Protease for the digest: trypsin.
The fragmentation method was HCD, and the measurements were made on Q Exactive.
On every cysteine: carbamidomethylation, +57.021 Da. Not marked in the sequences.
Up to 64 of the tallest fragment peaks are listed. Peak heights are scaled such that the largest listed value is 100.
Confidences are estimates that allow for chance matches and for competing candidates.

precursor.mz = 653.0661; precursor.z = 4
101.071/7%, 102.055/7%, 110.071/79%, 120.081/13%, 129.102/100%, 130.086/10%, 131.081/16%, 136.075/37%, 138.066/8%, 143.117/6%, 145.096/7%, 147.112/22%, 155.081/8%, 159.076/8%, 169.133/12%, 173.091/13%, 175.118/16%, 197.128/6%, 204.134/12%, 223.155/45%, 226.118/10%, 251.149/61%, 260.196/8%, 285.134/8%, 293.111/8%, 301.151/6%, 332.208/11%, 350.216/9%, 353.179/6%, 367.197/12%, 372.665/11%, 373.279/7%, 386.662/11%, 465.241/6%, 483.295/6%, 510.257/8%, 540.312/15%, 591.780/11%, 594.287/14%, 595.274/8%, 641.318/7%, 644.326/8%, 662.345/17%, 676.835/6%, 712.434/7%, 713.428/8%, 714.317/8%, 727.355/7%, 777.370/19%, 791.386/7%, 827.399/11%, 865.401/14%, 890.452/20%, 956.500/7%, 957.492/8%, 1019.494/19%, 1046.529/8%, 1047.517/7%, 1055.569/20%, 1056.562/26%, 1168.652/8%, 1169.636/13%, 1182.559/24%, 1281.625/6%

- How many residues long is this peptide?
  24 residues in total.

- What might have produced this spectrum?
  1) SAKPVGPEDM[Oxidation]GATAVYELDTEKER, probability 99%

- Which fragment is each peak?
  y_1 (175.12) | y_5 (662.35) | y_6 (777.37) | y_7 (890.45) | y_8 (1019.49) | y_8²⁺ (510.26) | y_9 (1182.56) | y_9²⁺ (591.78) | y_10 (1281.63) | y_10²⁺ (641.32) | y_11²⁺ (676.84) | y_12²⁺ (727.36) | y_14²⁺ (791.39) | b_2 (159.08) | b_5 (483.30) | b_6 (540.31) | y_5-H2O (644.33) | b_4-NH3 (367.20) | a_2 (131.08) | internal GATA (301.15) | Imm-E (102.06) | Imm-Y (136.08)

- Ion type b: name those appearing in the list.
  b2, b5 and b6.

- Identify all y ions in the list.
  y1, y5, y6, y7, y8, y9, y10, y11, y12 and y14.